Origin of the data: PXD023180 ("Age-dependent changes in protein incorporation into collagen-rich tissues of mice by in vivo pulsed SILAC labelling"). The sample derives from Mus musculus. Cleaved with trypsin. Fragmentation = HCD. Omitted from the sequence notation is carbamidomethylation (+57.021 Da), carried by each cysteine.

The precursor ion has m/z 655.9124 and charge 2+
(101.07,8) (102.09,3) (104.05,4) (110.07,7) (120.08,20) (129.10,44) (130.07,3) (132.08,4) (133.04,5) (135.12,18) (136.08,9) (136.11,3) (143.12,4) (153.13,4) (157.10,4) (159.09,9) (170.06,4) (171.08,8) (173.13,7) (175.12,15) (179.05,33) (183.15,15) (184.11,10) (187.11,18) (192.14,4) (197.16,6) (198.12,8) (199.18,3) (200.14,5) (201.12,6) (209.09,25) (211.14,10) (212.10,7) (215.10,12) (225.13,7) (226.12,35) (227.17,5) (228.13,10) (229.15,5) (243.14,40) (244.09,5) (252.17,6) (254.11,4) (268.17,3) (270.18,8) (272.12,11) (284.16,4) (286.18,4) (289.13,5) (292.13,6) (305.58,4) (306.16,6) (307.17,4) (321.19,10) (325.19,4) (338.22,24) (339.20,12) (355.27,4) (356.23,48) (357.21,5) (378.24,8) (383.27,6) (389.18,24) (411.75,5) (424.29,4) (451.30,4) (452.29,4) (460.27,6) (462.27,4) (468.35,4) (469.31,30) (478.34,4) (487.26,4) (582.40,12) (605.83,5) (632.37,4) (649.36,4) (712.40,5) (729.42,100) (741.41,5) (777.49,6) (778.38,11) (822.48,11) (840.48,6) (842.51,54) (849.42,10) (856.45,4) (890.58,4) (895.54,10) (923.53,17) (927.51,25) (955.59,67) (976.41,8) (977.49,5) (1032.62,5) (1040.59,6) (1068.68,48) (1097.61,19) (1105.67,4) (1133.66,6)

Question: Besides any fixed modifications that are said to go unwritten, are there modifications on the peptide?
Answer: No, there is none to report.

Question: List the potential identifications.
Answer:
1. NKLILPGLISSR 99%

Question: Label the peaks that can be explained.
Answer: 175.12 -> y1, 462.27 -> y4, 632.37 -> y6, 729.42 -> y7, 842.51 -> y8, 955.59 -> y9, 1068.68 -> y10, 243.14 -> b2, 356.23 -> b3, 469.31 -> b4, 582.40 -> b5, 712.40 -> y7-NH3, 225.13 -> b2-H2O, 226.12 -> b2-NH3, 338.22 -> b3-H2O, 339.20 -> b3-NH3, 451.30 -> b4-H2O, 452.29 -> b4-NH3, 173.13 -> IS-CO internal, 183.15 -> LP-CO internal, 199.18 -> LI-CO internal, 201.12 -> IS internal, 211.14 -> LP internal, 227.17 -> LI internal, 268.17 -> LPG internal, 355.27 -> KLI internal, 468.35 -> KLIL internal

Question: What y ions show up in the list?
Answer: y1, y4, y6, y7, y8, y9 and y10.

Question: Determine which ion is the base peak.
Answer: The peak at m/z 729.42 is assigned to y7, which represents the last 7 residues (PGLISSR), charge 1+.

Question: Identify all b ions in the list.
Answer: b2, b3, b4 and b5.

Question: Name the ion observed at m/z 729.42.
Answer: Assignment for m/z 729.42: y7, i.e. the last 7 residues (PGLISSR), charge 1+.